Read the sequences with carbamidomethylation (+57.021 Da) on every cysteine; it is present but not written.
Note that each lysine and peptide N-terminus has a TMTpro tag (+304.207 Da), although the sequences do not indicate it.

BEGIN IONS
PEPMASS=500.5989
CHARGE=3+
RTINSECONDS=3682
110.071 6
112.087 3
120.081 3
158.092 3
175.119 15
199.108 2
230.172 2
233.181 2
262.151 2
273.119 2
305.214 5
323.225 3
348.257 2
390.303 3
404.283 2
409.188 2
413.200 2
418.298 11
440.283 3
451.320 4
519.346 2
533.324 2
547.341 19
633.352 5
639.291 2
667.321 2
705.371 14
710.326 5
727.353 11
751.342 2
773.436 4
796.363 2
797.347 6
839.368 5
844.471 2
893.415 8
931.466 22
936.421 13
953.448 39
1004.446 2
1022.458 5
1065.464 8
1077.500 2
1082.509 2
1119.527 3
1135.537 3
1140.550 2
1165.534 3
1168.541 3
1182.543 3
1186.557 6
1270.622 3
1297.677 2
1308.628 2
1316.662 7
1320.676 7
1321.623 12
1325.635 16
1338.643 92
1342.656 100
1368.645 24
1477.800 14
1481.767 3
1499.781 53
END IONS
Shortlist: no peptide assigned
Measured neutral mass: 1498.775 Da

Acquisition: This one is from Rattus norvegicus. Experimental condition: material: hippocampus; time: aged (70 weeks old at start); tmt mix: ethanol gavage and water gavage rats; fraction: 22. The proteins had been digested by trypsin. Recorded on Q Exactive HF.